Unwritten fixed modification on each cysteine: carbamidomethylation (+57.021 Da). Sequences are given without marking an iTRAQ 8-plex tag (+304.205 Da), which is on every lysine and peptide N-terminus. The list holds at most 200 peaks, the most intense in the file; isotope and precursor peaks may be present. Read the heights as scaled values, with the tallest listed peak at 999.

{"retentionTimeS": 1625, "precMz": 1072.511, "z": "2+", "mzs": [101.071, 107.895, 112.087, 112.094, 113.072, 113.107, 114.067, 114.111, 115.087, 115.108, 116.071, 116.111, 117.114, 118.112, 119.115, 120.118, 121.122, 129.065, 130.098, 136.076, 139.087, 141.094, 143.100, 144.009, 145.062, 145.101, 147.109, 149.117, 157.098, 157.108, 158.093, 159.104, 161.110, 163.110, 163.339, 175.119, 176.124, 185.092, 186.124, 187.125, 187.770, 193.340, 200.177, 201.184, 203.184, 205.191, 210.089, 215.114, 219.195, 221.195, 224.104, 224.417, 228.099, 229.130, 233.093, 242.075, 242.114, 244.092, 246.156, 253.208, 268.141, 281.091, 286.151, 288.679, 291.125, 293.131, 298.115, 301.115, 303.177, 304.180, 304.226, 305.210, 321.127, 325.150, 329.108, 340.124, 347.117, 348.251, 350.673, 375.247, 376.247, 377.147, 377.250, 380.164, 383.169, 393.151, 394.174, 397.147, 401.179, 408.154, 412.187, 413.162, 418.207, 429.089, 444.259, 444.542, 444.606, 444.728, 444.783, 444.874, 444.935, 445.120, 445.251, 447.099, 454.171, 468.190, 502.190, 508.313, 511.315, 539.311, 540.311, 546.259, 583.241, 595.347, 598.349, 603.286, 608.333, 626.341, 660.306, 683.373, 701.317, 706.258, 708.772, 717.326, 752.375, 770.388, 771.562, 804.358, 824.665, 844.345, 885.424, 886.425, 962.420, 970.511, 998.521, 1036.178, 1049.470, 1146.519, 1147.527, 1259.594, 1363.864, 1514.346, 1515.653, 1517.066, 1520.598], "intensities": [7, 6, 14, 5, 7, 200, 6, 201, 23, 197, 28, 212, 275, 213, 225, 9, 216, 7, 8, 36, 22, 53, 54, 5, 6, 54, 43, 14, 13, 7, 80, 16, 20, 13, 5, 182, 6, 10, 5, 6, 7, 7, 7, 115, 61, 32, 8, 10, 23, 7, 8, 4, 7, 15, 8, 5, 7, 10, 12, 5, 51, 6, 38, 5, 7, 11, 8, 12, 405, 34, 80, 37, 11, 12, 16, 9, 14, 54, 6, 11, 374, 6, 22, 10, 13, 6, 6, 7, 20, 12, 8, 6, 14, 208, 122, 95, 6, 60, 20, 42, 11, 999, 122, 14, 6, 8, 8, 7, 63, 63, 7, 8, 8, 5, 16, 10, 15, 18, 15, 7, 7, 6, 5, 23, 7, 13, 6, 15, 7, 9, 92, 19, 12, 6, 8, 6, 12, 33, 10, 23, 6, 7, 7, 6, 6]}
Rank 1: AYSGSDLPSGTSGGGGADGAR, 99%
Modified residues: only the fixed ones; Theoretical neutral mass: 2143.0085 Da; Matched intensity: 56%; Backbone bonds with an ion: 18 of 20; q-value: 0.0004; Observed mass: 2143.007 Da; Stretches of unproven order: G10-T11, G16-A17
Fragment ions: 303.177 y3, 376.247 b1, 117.114 tag reporter, 119.115 tag reporter, 121.122 tag reporter, 118.112 tag reporter, 116.111 tag reporter, 114.111 tag reporter, 113.107 tag reporter, 115.108 tag reporter, 175.119 y1, 885.424 b6, 158.093 y1-NH3, 539.311 b2, 511.315 a2, 348.251 a1, 286.151 y3-NH3, 305.210 intact tag, 136.076 Y immonium, 304.180 y3+i, 1146.519 y14, 717.326 y9, 1259.594 y15, 377.250 b1+i, 401.179 y4-NH3, 886.425 b6+i, 626.341 b3, 598.349 a3, 660.306 y8, 804.358 y10, 608.333 b3-H2O, 229.130 y2-NH3, 418.207 y4, 347.117 int. SGSD, 112.087 R-NH3 immonium, 770.388 b5, 962.420 y12, 301.115 int. GGAD, 1049.470 y13, 246.156 y2, 1147.527 y14+i, 603.286 y7, 244.092 int. GAD, 120.118 tag reporter, 224.104 int. PSG-H2O, 546.259 y6, 998.521 b7, 683.373 b4, 157.108 y1-H2O, 540.311 b2+i, 242.114 int. PSG, 394.174 y10-NH3^2, 970.511 a7, 176.124 y1+i

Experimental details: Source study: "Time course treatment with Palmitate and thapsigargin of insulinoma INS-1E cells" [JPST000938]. The sample derives from Rattus rattus. Sample conditions: material: INS-1E insulinoma cells; strain: INS-1E. enzyme=trypsin. Acquisition details: instrument LTQ Orbitrap Velos, fragmentation HCD.